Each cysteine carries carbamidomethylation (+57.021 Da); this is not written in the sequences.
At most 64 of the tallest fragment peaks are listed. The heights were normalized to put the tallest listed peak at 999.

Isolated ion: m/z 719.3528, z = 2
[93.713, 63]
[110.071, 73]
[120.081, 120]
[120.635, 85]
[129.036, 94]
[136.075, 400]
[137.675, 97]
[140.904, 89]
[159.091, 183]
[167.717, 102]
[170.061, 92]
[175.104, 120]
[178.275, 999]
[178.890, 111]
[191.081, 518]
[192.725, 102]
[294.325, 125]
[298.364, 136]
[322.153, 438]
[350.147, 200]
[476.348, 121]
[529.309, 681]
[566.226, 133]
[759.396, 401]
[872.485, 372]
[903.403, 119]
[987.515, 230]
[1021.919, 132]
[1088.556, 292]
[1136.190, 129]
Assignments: [(529.309, "y5"), (759.396, "y7"), (872.485, "y8"), (987.515, "y9"), (1088.556, "y10"), (350.147, "b2"), (566.226, "b4"), (322.153, "a2"), (136.075, "Imm-Y"), (159.091, "Imm-W")]
Peptide call: YWTDITEPSIGR [90%]
Modified residues: none
Error: -1.8 ppm
Share of listed intensity explained: 49%
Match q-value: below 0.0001
Source protein: Nidogen-1 (NID1, P14543)
Protein positions: 993-1004
Neutral mass: 1436.691 Da
Order not fixed by the main ion series: Y1-W2, T6-E7, P8-R12

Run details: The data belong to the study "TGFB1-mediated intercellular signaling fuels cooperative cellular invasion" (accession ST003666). Organism(s): Homo sapiens. Recorded for this sample: material: conditioned medium; strain: leader subpopulation. Protein cleavage by trypsin. Note that the data were acquired on Thermo Orbitrap Fusion Lumos Tribrid with HCD fragmentation.